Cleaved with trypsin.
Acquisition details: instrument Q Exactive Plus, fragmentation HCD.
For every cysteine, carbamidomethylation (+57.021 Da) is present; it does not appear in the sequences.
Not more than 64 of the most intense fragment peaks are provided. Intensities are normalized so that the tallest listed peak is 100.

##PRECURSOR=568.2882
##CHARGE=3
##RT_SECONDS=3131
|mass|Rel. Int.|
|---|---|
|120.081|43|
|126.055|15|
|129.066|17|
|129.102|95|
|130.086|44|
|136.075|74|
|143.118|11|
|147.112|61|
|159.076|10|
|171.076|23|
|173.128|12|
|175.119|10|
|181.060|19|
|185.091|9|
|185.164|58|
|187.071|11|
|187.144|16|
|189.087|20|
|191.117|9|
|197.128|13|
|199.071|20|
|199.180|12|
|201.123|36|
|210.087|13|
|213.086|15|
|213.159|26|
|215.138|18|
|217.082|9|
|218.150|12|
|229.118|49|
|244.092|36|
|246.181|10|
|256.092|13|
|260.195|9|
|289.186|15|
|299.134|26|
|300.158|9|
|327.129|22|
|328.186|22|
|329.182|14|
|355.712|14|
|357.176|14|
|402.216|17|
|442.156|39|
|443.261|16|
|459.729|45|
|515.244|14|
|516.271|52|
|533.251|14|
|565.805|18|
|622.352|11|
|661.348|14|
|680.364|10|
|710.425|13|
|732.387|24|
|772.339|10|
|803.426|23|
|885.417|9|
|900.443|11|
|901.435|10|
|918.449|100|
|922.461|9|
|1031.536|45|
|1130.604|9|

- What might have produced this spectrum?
  ESGADLVIN[+0.9840]AAKEDAAK
Estimated probability: 99%

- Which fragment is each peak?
  y(1) (147.112) | y(2) (218.150) | y(3) (289.186) | y(5) (533.251) | y(6) (661.348) | y(7) (732.387) | y(8) (803.426) | y(8)^2 (402.216) | y(9) (918.449) | y(9)^2 (459.729) | y(10) (1031.536) | y(10)^2 (516.271) | y(11) (1130.604) | y(11)^2 (565.805) | y(12)^2 (622.352) | b(2) (217.082) | y(1)-H2O (129.102) | y(1)-NH3 (130.086) | y(2)-NH3 (201.123) | y(5)-H2O (515.244) | b(2)-H2O (199.071) | b(3)-H2O (256.092) | b(4)-H2O (327.129) | b(5)-H2O (442.156) | a(2) (189.087) | internal-GA (129.066) | internal-AD-CO (159.076) | internal-LV-CO (185.164) | internal-AD (187.071) | internal-LV (213.159) | internal-DL (229.118) | internal-GAD (244.092) | internal-DLV (328.186) | internal-AKE (329.182) | internal-GADL (357.176)

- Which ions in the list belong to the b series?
  b2.

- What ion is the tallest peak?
  The peak at m/z 918.449 comes from y(9), that is, the last 9 residues (NAAKEDAAK), charge 1+.